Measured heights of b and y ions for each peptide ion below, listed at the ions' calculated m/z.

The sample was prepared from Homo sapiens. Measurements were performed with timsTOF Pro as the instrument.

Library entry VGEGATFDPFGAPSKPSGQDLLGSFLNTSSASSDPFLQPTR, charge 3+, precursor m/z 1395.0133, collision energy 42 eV
373.219 21 y3
501.278 32 y4
614.362 68 y5
662.314 100 b7
777.341 87 b8
858.483 86 y7
977.979 14 y18^2
1006.490 72 y19^2
1147.574 55 y10
1361.670 72 y26^2
1439.698 82 b29^2
1518.733 82 b31^2

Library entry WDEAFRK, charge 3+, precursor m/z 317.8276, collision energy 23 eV
225.645 50 y3^2
303.214 9 y2
450.282 37 y3
521.319 100 y4
650.362 8 y5

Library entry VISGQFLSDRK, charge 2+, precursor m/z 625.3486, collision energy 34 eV
303.214 100 y2
485.272 38 b5
505.273 44 y4
618.357 37 y5
765.425 43 y6
893.484 24 y7
950.505 27 y8
1037.537 87 y9

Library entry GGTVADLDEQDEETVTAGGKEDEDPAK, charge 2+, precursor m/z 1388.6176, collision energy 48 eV
315.203 69 y3
430.230 74 y4
559.272 56 y5
614.314 81 b7
674.299 71 y6
729.341 33 b8
803.342 39 y7
1217.564 100 y12

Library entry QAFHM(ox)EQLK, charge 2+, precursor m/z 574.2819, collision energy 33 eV
260.197 88 y2
388.255 20 y3
484.230 71 b4
517.298 91 y4
631.266 79 b5
664.333 65 y5
760.308 44 b6
801.392 100 y6
948.461 27 y7
1001.451 60 b8
1019.498 49 y8

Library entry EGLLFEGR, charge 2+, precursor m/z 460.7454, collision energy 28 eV
232.140 16 y2
300.155 24 b3
361.183 70 y3
413.239 9 b4
508.251 100 y4
621.336 77 y5
734.420 10 y6
791.441 21 y7

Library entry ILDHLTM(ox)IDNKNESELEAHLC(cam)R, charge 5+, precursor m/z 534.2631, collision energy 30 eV
335.150 23 y2
342.202 75 b3
448.234 69 y3
449.732 61 y7^2
479.261 41 b4
514.253 57 y8^2
534.773 46 b9^2
557.769 100 y9^2
585.293 87 y4
592.345 42 b5
656.330 60 y5
679.312 66 y11^2
693.393 35 b6
743.359 35 y12^2
785.372 78 y6
820.901 55 b14^2
840.428 36 b7
898.456 29 y7
1027.499 42 y8
1038.478 22 y17^2
1243.574 19 y10

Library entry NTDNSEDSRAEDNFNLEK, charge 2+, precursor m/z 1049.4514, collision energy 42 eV
503.282 100 y4
661.242 26 b6
764.394 86 y6
776.269 24 b7
1219.482 10 b11
1448.552 47 b13

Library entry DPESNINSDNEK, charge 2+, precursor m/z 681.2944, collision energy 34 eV
342.130 58 b3
390.198 45 y3
429.162 42 b4
505.225 48 y4
543.205 62 b5
592.257 45 y5
656.289 100 b6
706.300 98 y6
770.332 19 b7
819.384 56 y7
933.427 52 y8
1020.459 36 y9
1149.502 72 y10
1215.476 17 b11

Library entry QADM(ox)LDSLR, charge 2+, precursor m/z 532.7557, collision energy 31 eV
375.235 97 y3
462.165 70 b4
490.262 99 y4
603.346 100 y5
865.408 31 y7

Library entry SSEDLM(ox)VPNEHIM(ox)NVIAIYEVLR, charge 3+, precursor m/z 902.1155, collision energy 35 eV
304.114 21 b3
340.192 45 y5^2
387.271 17 y3
419.141 64 b4
516.314 37 y4
532.225 100 b5
668.868 29 y11^2
679.260 41 b6
679.377 41 y5
758.326 30 b13^2
778.329 69 b7
792.461 46 y6
793.940 44 y13^2
815.348 44 b14^2
858.461 64 y14^2
863.499 37 y7
864.882 90 b15^2
875.382 33 b8
915.483 44 y15^2
921.424 31 b16^2
956.943 30 b17^2
964.009 64 y16^2
976.583 17 y8
1013.485 91 b18^2
1013.543 84 y17^2
1075.651 16 y9
1087.061 35 y18^2
1095.016 38 b19^2
1118.467 17 b10
1143.603 69 y19^2
1189.694 7 y10
1201.116 20 y20^2
1336.729 14 y11